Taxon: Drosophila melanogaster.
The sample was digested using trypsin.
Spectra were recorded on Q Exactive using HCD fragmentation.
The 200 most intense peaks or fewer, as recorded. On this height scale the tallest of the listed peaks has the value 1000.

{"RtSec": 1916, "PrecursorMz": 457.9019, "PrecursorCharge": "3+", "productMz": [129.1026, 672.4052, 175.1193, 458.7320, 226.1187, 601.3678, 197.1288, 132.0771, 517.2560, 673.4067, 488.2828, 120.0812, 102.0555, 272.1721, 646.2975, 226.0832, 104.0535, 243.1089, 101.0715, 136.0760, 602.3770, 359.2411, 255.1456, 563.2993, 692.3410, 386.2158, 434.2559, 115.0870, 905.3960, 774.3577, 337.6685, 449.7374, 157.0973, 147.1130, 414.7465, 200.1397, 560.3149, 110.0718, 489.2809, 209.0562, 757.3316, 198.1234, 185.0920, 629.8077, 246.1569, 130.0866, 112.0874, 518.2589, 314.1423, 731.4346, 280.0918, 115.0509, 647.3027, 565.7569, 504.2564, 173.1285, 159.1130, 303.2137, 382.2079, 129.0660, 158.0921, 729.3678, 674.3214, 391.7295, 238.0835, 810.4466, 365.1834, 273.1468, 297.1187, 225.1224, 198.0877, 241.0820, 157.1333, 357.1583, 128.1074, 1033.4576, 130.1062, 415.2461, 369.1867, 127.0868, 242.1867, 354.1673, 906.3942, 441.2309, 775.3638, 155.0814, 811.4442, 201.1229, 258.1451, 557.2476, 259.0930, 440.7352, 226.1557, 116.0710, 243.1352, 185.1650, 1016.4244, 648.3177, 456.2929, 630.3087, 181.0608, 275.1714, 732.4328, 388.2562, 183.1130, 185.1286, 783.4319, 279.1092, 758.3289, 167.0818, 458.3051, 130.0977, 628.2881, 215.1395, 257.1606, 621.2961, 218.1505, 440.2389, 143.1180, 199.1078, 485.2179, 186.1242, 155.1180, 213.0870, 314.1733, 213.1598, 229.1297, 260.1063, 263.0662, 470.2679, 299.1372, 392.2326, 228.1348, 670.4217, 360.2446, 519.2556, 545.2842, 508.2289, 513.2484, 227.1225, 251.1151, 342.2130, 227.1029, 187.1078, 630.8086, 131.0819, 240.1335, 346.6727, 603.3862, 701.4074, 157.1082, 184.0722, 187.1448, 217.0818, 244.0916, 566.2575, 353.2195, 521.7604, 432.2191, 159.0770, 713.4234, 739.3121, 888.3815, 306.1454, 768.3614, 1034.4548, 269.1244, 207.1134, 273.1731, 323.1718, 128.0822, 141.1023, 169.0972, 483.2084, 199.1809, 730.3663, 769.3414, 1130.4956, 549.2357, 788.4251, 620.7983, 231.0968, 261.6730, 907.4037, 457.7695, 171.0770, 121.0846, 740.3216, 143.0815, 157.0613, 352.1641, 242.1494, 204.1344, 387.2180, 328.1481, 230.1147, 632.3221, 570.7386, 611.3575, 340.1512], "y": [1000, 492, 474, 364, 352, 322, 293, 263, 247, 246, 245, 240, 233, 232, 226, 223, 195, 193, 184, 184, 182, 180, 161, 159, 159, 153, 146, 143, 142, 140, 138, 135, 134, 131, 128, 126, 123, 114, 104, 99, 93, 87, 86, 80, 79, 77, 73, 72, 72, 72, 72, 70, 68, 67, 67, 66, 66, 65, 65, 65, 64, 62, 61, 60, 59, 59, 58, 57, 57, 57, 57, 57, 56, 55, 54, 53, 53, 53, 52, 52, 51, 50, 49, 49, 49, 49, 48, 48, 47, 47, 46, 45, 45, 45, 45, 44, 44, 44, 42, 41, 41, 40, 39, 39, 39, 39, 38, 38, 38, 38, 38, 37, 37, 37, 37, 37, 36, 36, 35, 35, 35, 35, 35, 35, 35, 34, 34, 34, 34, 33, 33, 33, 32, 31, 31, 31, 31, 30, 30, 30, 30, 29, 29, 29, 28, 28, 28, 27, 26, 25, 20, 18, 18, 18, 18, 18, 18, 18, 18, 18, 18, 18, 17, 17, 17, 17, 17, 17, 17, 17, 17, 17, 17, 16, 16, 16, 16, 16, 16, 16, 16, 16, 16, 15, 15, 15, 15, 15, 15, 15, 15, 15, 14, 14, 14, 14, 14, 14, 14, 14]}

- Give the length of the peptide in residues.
  The peptide has 11 residues.

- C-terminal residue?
  R, arginine.

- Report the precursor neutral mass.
  Multiplying (m/z − 1.00728) by 3 gives a neutral mass of 1370.684 Da.

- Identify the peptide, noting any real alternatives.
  {"IKPQMQEMNPR": 0.99}

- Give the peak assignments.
  175.1193 is y1 | 272.1721 is y2 | 386.2158 is y3 | 517.2560 is y4 | 646.2975 is y5 | 774.3577 is y6 | 905.3960 is y7 | 1033.4576 is y8 | 565.7569 is y9++ | 629.8077 is y10++ | 242.1867 is b2 | 157.1082 is y1-H2O | 158.0921 is y1-NH3 | 255.1456 is y2-NH3 | 369.1867 is y3-NH3 | 628.2881 is y5-H2O | 757.3316 is y6-NH3 | 1016.4244 is y8-NH3 | 508.2289 is y8-H2O++ | 557.2476 is y9-NH3++ | 620.7983 is y10-H2O++ | 621.2961 is y10-NH3++ | 357.1583 is int PQM | 485.2179 is int PQMQ | 101.0715 is imm. Q | 102.0555 is imm. E | 104.0535 is imm. M | 112.0874 is imm. R-NH3 | 273.1731 is y2 M+1 | 387.2180 is y3 M+1 | 518.2589 is y4 M+1 | 566.2575 is y9++ M+1 | 630.3087 is y10++ M+1 | 630.8086 is y10++ M+2 | 647.3027 is y5 M+1 | 758.3289 is y6-NH3 M+1 | 775.3638 is y6 M+1 | 906.3942 is y7 M+1 | 907.4037 is y7 M+2 | 1034.4548 is y8 M+1

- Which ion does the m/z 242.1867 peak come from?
  Ion: b2. m/z: 242.1867. Corresponds to the first 2 residues (IK), charge 1+.

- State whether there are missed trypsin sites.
  No.